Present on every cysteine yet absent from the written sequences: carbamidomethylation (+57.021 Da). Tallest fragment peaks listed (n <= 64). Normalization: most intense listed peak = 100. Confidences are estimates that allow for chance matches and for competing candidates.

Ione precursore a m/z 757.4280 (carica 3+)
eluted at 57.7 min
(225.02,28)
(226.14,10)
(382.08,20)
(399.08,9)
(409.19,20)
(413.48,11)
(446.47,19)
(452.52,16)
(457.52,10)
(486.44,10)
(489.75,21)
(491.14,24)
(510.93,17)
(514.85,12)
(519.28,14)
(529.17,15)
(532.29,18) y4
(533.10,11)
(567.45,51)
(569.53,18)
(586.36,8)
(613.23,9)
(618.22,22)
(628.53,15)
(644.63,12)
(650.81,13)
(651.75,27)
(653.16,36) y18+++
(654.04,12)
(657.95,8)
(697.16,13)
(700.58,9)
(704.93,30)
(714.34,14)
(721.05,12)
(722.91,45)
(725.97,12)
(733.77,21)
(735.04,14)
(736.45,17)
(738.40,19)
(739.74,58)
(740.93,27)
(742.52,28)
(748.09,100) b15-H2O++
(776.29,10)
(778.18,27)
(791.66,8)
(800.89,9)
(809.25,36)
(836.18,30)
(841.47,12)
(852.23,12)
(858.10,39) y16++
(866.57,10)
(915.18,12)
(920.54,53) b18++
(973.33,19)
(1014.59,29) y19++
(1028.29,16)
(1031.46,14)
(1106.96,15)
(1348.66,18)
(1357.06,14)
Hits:
#1 ELAELTETALGEVVGILTQKR	very likely, 90%
Chemical formula: C99H172N26O34
Calculated monoisotopic mass: 2269.2529 Da
Share of listed intensity explained: 21%
Cleavages seen: 5 of 20
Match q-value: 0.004
Protein match: GTPase HflX (hflX, A0A2T5IKH8)
Location: 28-48
Order not shown by the fragments: E1-L2, E4-L5, T6-L17, Q19-R21

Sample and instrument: The biological material was derived from Trichococcus patagoniensis. The study examines cold adaptation in the psychrotolerant bacterium Trichococcus patagoniensis, which grows best at 30 °C but can grow below 0 °C and produces exopolysaccharide in the cold. Proteomes of cells grown at 0 °C and 30 °C were compared in quadruplicate cultures. Each sample was split into 4 gel slices, and the exopolysaccharide was characterised. Experimental condition: strain: DSM 18806T; material: cells; treatment: growth at 30 °C; extract: French press lysate, in-gel tryptic digest; fraction: gel slice b. Protein cleavage by trypsin. The fragmentation method was CID, and the measurements were made on LTQ Orbitrap. Fragments were measured at unit resolution, so match them within 0.5 m/z.